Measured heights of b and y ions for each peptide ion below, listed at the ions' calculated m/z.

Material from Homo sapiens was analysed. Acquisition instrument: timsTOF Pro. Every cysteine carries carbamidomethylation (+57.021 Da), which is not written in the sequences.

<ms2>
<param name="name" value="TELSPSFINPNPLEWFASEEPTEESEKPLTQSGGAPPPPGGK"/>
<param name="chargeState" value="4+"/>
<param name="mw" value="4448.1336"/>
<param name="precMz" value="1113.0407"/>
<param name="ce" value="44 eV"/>
<peaks>
  <Peak moz="231.098" i="65.7" ann="b2"/>
  <Peak moz="325.187" i="65.0" ann="y7^2+"/>
  <Peak moz="344.182" i="32.9" ann="b3"/>
  <Peak moz="358.208" i="57.9" ann="y4"/>
  <Peak moz="431.214" i="41.4" ann="b4"/>
  <Peak moz="455.261" i="20.7" ann="y5"/>
  <Peak moz="552.314" i="20.0" ann="y6"/>
  <Peak moz="615.298" i="52.1" ann="b6"/>
  <Peak moz="649.367" i="66.4" ann="y7"/>
  <Peak moz="680.865" i="40.7" ann="y15^2+"/>
  <Peak moz="762.367" i="40.0" ann="b7"/>
  <Peak moz="777.425" i="28.6" ann="y9"/>
  <Peak moz="809.433" i="46.4" ann="y17^2+"/>
  <Peak moz="834.447" i="24.3" ann="y10"/>
  <Peak moz="852.949" i="42.1" ann="y18^2+"/>
  <Peak moz="875.451" i="76.4" ann="b8"/>
  <Peak moz="921.479" i="7.9" ann="y11"/>
  <Peak moz="989.494" i="43.6" ann="b9"/>
  <Peak moz="1032.516" i="37.1" ann="y21^2+"/>
  <Peak moz="1049.537" i="31.4" ann="y12"/>
  <Peak moz="1081.042" i="100.0" ann="y22^2+"/>
  <Peak moz="1086.547" i="27.1" ann="b10"/>
  <Peak moz="1145.563" i="35.7" ann="y23^2+"/>
  <Peak moz="1150.585" i="15.0" ann="y13"/>
  <Peak moz="1200.589" i="7.9" ann="b11"/>
  <Peak moz="1210.085" i="26.4" ann="y24^2+"/>
  <Peak moz="1253.601" i="67.1" ann="y25^2+"/>
  <Peak moz="1289.119" i="37.1" ann="y26^2+"/>
  <Peak moz="1360.722" i="9.3" ann="y15"/>
  <Peak moz="1362.654" i="15.7" ann="y27^2+"/>
  <Peak moz="1410.726" i="18.6" ann="b13"/>
  <Peak moz="1455.693" i="35.0" ann="y28^2+"/>
  <Peak moz="1539.769" i="31.4" ann="b14"/>
</peaks>
</ms2>

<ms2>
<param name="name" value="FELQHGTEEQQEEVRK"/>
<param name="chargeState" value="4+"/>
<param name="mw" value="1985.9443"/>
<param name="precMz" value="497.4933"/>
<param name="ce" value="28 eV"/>
<peaks>
  <Peak moz="277.118" i="72.6" ann="b2"/>
  <Peak moz="402.282" i="40.3" ann="y3"/>
  <Peak moz="407.198" i="100.0" ann="b7^2+"/>
  <Peak moz="518.261" i="8.9" ann="b4"/>
  <Peak moz="531.325" i="22.6" ann="y4"/>
  <Peak moz="655.320" i="29.0" ann="b5"/>
  <Peak moz="660.367" i="91.9" ann="y5"/>
  <Peak moz="712.341" i="16.9" ann="b6"/>
  <Peak moz="735.353" i="46.8" ann="y12^2+"/>
  <Peak moz="788.426" i="39.5" ann="y6"/>
  <Peak moz="799.382" i="25.0" ann="y13^2+"/>
  <Peak moz="916.485" i="29.0" ann="y7"/>
  <Peak moz="942.432" i="8.9" ann="b8"/>
</peaks>
</ms2>

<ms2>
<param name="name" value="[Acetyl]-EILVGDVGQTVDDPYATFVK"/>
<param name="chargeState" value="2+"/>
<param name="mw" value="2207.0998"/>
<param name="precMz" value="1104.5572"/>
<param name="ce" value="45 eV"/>
<peaks>
  <Peak moz="285.145" i="93.6" ann="b2"/>
  <Peak moz="393.250" i="63.4" ann="y3"/>
  <Peak moz="398.229" i="100.0" ann="b3"/>
  <Peak moz="494.297" i="48.4" ann="y4"/>
  <Peak moz="497.297" i="73.1" ann="b4"/>
  <Peak moz="554.318" i="53.8" ann="b5"/>
  <Peak moz="565.334" i="23.7" ann="y5"/>
  <Peak moz="669.345" i="85.0" ann="b6"/>
  <Peak moz="768.414" i="48.4" ann="b7"/>
  <Peak moz="825.435" i="33.3" ann="b8"/>
  <Peak moz="825.451" i="46.2" ann="y7"/>
  <Peak moz="940.477" i="46.2" ann="y8"/>
  <Peak moz="953.494" i="10.8" ann="b9"/>
  <Peak moz="1054.542" i="45.2" ann="b10"/>
  <Peak moz="1055.504" i="29.0" ann="y9"/>
  <Peak moz="1154.573" i="26.9" ann="y10"/>
  <Peak moz="1255.620" i="39.8" ann="y11"/>
  <Peak moz="1440.701" i="36.5" ann="y13"/>
  <Peak moz="1480.717" i="44.1" ann="b14"/>
  <Peak moz="1539.769" i="26.9" ann="y14"/>
</peaks>
</ms2>

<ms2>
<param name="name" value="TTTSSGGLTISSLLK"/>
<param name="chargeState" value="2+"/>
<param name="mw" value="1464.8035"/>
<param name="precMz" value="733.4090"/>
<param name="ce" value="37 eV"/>
<peaks>
  <Peak moz="260.197" i="27.3" ann="y2"/>
  <Peak moz="304.150" i="43.3" ann="b3"/>
  <Peak moz="373.281" i="68.6" ann="y3"/>
  <Peak moz="391.182" i="23.2" ann="b4"/>
  <Peak moz="460.313" i="23.7" ann="y4"/>
  <Peak moz="478.214" i="13.9" ann="b5"/>
  <Peak moz="535.236" i="5.7" ann="b6"/>
  <Peak moz="547.345" i="62.4" ann="y5"/>
  <Peak moz="592.257" i="37.1" ann="b7"/>
  <Peak moz="660.429" i="81.4" ann="y6"/>
  <Peak moz="705.341" i="11.9" ann="b8"/>
  <Peak moz="761.477" i="100.0" ann="y7"/>
  <Peak moz="806.389" i="18.6" ann="b9"/>
  <Peak moz="874.561" i="16.5" ann="y8"/>
  <Peak moz="931.582" i="40.7" ann="y9"/>
  <Peak moz="988.604" i="26.3" ann="y10"/>
  <Peak moz="1075.636" i="33.5" ann="y11"/>
  <Peak moz="1162.668" i="21.7" ann="y12"/>
  <Peak moz="1263.715" i="5.7" ann="y13"/>
</peaks>
</ms2>

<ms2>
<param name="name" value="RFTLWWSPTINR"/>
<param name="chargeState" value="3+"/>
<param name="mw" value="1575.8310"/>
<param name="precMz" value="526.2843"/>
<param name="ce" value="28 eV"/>
<peaks>
  <Peak moz="300.677" i="19.9" ann="y5^2+"/>
  <Peak moz="344.193" i="26.1" ann="y6^2+"/>
  <Peak moz="402.246" i="42.0" ann="y3"/>
  <Peak moz="405.224" i="32.4" ann="b3"/>
  <Peak moz="503.294" i="63.6" ann="y4"/>
  <Peak moz="518.309" i="58.0" ann="b4"/>
  <Peak moz="530.272" i="17.6" ann="y8^2+"/>
  <Peak moz="588.303" i="27.8" ann="b9^2+"/>
  <Peak moz="600.346" i="87.5" ann="y5"/>
  <Peak moz="687.378" i="82.4" ann="y6"/>
  <Peak moz="704.388" i="100.0" ann="b5"/>
  <Peak moz="873.458" i="15.3" ann="y7"/>
  <Peak moz="890.467" i="47.2" ann="b6"/>
  <Peak moz="977.499" i="13.1" ann="b7"/>
  <Peak moz="1059.537" i="15.9" ann="y8"/>
  <Peak moz="1074.552" i="15.9" ann="b8"/>
</peaks>
</ms2>

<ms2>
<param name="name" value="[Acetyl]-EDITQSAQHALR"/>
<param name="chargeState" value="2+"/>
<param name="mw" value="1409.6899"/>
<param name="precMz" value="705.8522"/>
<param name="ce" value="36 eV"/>
<peaks>
  <Peak moz="287.087" i="64.4" ann="b2"/>
  <Peak moz="288.203" i="61.3" ann="y2"/>
  <Peak moz="359.240" i="14.7" ann="y3"/>
  <Peak moz="400.171" i="100.0" ann="b3"/>
  <Peak moz="496.299" i="63.2" ann="y4"/>
  <Peak moz="501.219" i="41.7" ann="b4"/>
  <Peak moz="624.358" i="14.1" ann="y5"/>
  <Peak moz="629.278" i="28.8" ann="b5"/>
  <Peak moz="695.395" i="43.6" ann="y6"/>
  <Peak moz="716.310" i="22.1" ann="b6"/>
  <Peak moz="782.427" i="52.1" ann="y7"/>
  <Peak moz="910.485" i="22.7" ann="y8"/>
  <Peak moz="1011.533" i="43.6" ann="y9"/>
  <Peak moz="1123.501" i="17.2" ann="b10"/>
  <Peak moz="1124.617" i="13.5" ann="y10"/>
  <Peak moz="1236.585" i="29.4" ann="b11"/>
</peaks>
</ms2>

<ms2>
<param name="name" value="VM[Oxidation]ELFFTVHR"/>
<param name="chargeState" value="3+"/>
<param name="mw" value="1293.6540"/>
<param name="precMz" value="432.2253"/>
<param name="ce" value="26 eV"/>
<peaks>
  <Peak moz="376.154" i="60.4" ann="b3"/>
  <Peak moz="460.261" i="41.3" ann="y7^2+"/>
  <Peak moz="489.238" i="33.1" ann="b4"/>
  <Peak moz="512.294" i="100.0" ann="y4"/>
  <Peak moz="659.362" i="59.5" ann="y5"/>
  <Peak moz="806.431" i="28.1" ann="y6"/>
  <Peak moz="919.515" i="33.9" ann="y7"/>
</peaks>
</ms2>

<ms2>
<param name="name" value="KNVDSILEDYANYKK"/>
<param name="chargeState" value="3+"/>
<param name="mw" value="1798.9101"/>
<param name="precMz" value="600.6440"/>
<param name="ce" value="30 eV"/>
<peaks>
  <Peak moz="243.145" i="27.5" ann="b2"/>
  <Peak moz="275.208" i="25.5" ann="y2"/>
  <Peak moz="342.214" i="21.0" ann="b3"/>
  <Peak moz="393.711" i="46.5" ann="y6^2+"/>
  <Peak moz="438.271" i="23.0" ann="y3"/>
  <Peak moz="450.245" i="82.5" ann="b8^2+"/>
  <Peak moz="451.224" i="38.5" ann="y7^2+"/>
  <Peak moz="457.241" i="22.5" ann="b4"/>
  <Peak moz="515.746" i="41.0" ann="y8^2+"/>
  <Peak moz="544.273" i="68.5" ann="b5"/>
  <Peak moz="552.314" i="62.0" ann="y4"/>
  <Peak moz="572.288" i="38.0" ann="y9^2+"/>
  <Peak moz="623.351" i="56.5" ann="y5"/>
  <Peak moz="657.357" i="100.0" ann="b6"/>
  <Peak moz="672.346" i="36.0" ann="y11^2+"/>
  <Peak moz="729.859" i="24.5" ann="y12^2+"/>
  <Peak moz="770.441" i="56.5" ann="b7"/>
  <Peak moz="779.393" i="72.0" ann="y13^2+"/>
  <Peak moz="786.414" i="40.5" ann="y6"/>
  <Peak moz="827.410" i="12.5" ann="b14^2+"/>
  <Peak moz="836.415" i="30.0" ann="y14^2+"/>
  <Peak moz="899.483" i="5.0" ann="b8"/>
  <Peak moz="901.441" i="22.5" ann="y7"/>
  <Peak moz="1014.510" i="11.0" ann="b9"/>
  <Peak moz="1030.484" i="25.5" ann="y8"/>
  <Peak moz="1143.568" i="13.5" ann="y9"/>
  <Peak moz="1248.611" i="24.5" ann="b11"/>
</peaks>
</ms2>